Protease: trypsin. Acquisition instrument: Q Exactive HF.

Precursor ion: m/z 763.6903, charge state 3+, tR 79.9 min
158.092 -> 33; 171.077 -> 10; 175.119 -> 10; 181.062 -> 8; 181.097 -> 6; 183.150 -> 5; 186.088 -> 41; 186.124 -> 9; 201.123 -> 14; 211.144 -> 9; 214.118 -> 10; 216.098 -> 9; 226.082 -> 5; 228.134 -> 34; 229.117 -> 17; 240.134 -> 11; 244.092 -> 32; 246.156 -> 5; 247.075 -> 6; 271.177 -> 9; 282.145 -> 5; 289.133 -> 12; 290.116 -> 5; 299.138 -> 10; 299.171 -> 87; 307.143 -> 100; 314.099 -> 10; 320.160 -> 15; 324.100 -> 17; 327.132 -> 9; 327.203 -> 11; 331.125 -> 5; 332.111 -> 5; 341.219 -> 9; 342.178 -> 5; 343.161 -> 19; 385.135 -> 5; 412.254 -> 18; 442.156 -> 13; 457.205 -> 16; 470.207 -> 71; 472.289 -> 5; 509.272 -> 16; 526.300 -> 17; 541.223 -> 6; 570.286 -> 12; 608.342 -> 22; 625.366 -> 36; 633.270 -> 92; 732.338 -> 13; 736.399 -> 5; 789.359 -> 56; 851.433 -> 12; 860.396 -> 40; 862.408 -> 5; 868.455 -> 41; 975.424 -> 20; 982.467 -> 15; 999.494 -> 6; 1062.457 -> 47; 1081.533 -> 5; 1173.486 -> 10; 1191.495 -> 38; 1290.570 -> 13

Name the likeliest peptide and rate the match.
NAILNVQDMVESDAGVYYC(+57.02)K
Conf.: secure

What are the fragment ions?
158.092 a2 | 186.088 b2 | 186.124 int. NV-CO | 201.123 int. VE-CO | 214.118 int. NV | 216.098 int. QD-CO | 228.134 int. LN | 229.117 int. VE | 244.092 int. QD | 247.075 int. DM | 271.177 a3 | 282.145 b3-NH3 | 289.133 y2-H2O | 290.116 y2-NH3 | 299.138 int. YY-CO | 299.171 b3 | 307.143 y2 | 314.099 int. ESD-H2O | 320.160 int. GVY | 324.100 int. YC(+57.02) | 327.132 int. YY | 327.203 int. LNV | 331.125 int. SDAG | 332.111 int. ESD | 341.219 int. ILN | 342.178 int. NVQ | 343.161 int. VQD | 412.254 b4 | 457.205 int. NVQD | 470.207 y3 | 509.272 b5-NH3 | 526.300 b5 | 608.342 b6-NH3 | 625.366 b6 | 633.270 y4 | 732.338 y5 | 736.399 b7-NH3 | 789.359 y6 | 851.433 b8-NH3 | 860.396 y7 | 868.455 b8 | 975.424 y8 | 982.467 b9-NH3 | 999.494 b9 | 1062.457 y9 | 1081.533 b10-NH3 | 1173.486 y10-H2O | 1191.495 y10 | 1290.570 y11

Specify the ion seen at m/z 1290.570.
Ion: y11. m/z: 1290.570. Corresponds to the last 11 residues (VESDAGVYYCK), charge 1+.

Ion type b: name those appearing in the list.
b2, b3, b4, b5, b6, b8 and b9.

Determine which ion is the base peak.
m/z 307.143 is identified as y2, representing the last 2 residues (CK), charge 1+.